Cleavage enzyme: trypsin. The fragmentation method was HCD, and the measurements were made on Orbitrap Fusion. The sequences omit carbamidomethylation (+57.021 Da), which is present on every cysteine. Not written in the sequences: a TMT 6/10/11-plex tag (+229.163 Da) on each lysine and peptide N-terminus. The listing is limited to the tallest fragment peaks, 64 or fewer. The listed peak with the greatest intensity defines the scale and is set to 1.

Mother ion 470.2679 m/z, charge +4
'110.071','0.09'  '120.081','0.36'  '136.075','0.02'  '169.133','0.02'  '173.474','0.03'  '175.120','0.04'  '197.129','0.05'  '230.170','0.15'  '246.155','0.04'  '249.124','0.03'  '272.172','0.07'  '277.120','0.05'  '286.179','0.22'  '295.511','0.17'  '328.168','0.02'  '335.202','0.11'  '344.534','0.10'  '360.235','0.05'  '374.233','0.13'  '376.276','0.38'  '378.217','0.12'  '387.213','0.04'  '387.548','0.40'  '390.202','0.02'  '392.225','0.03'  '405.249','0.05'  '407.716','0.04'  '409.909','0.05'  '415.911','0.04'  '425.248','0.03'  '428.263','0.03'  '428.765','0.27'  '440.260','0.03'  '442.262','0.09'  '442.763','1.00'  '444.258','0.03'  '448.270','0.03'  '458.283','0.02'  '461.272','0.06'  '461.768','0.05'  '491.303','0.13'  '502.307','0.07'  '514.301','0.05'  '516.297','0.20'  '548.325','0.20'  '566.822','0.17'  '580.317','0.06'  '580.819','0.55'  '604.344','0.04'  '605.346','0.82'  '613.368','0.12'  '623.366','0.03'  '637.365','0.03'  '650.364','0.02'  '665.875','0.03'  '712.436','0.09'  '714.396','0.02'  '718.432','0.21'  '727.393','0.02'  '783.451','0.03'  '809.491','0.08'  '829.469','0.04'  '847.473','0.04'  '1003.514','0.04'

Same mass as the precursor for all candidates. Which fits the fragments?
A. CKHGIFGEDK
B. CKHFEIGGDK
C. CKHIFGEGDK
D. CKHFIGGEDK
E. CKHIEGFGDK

B, CKHFEIGGDK. Match counts for b and y ions: 7 for A, 17 for B, 10 for C, 10 for D and 10 for E.

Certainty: very strong, 99%
Explained peaks:
| m/z | ion |
|---|---|
| 110.07 | H immonium |
| 120.08 | F immonium |
| 230.17 | intact tag |
| 246.16 | y(2)²⁺ |
| 249.12 | internal FE-CO |
| 277.12 | internal FE |
| 295.51 | b(3)³⁺ |
| 344.53 | b(4)³⁺ |
| 374.23 | b(2)²⁺ |
| 376.28 | y(1) |
| 387.55 | b(5)³⁺ |
| 390.20 | b(1) |
| 442.76 | b(3)²⁺ |
| 491.30 | y(2) |
| 516.30 | b(4)²⁺ |
| 548.33 | y(3) |
| 580.82 | b(5)²⁺ |
| 605.35 | y(4) |
| 637.37 | b(6)²⁺ |
| 665.88 | b(7)²⁺ |
| 718.43 | y(5) |
| 829.47 | y(6)-H2O |
| 847.47 | y(6) |